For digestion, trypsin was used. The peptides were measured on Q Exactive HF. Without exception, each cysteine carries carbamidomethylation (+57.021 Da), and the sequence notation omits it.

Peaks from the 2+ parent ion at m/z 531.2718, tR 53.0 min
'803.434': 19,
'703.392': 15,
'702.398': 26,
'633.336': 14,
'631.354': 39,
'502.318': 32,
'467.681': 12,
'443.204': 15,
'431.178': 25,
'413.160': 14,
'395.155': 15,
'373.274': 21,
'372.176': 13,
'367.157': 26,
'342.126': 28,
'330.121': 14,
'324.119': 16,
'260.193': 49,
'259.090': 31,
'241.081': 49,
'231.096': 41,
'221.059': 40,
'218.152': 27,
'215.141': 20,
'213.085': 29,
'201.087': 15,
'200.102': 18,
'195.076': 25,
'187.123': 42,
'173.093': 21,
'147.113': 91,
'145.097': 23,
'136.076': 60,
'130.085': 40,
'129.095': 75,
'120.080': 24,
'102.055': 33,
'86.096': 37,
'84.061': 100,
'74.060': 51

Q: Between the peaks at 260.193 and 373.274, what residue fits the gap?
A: The difference is 113.081, which corresponds to leucine or isoleucine (L/I), residue mass 113.084.

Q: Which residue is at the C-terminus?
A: Lysine, K.

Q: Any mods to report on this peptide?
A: No reportable modification.

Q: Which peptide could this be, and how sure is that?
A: EETAEEILK
Confidence in the match: secure

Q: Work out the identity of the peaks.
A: 74.06 -> imm. T, 86.10 -> imm. L/I, 102.06 -> a_1, 130.09 -> y_1-NH3, 147.11 -> y_1, 201.09 -> internal AE, 231.10 -> a_2, 241.08 -> b_2-H2O, 259.09 -> b_2, 260.19 -> y_2, 342.13 -> b_3-H2O, 373.27 -> y_3, 413.16 -> b_4-H2O, 431.18 -> b_4, 502.32 -> y_4, 631.35 -> y_5, 702.40 -> y_6, 803.43 -> y_7

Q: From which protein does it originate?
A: Probable nitronate monooxygenase (fabK, A0A0H2ZNM6, Streptococcus pneumoniae), residues 292 to 300.

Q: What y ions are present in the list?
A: y1, y2, y3, y4, y5, y6 and y7.